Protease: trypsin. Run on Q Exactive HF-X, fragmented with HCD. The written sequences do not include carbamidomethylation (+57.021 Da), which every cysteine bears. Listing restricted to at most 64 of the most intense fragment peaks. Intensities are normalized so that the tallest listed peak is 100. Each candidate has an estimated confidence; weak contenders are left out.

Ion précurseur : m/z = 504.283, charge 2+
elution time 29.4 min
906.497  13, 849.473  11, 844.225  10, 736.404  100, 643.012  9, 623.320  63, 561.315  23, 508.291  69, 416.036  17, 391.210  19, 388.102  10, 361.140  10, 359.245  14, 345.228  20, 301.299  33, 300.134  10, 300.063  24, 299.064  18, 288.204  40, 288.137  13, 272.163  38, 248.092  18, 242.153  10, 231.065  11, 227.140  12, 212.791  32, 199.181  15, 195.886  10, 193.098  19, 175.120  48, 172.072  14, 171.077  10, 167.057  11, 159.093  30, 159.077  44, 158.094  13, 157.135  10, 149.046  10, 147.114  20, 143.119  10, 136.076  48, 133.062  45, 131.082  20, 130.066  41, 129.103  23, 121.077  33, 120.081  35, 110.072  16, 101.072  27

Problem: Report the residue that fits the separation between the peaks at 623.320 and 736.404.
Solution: Observed 113.084, residue mass 113.084, matched to leucine or isoleucine (L/I).

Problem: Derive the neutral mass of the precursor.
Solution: The value is 1006.551 Da, the product of (m/z − 1.00728) and 2.

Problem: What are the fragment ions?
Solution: {"175.120": "y1+", "288.204": "y2+", "345.228": "y3+", "508.291": "y4+", "623.320": "y5+", "736.404": "y6+", "159.077": "b2+", "272.163": "b3+", "158.094": "y1-NH3+", "131.082": "a2+", "136.076": "Y immonium"}

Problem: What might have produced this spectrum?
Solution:
1. TGIIDYGIR, probability 99%

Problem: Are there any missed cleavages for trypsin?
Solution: It has none.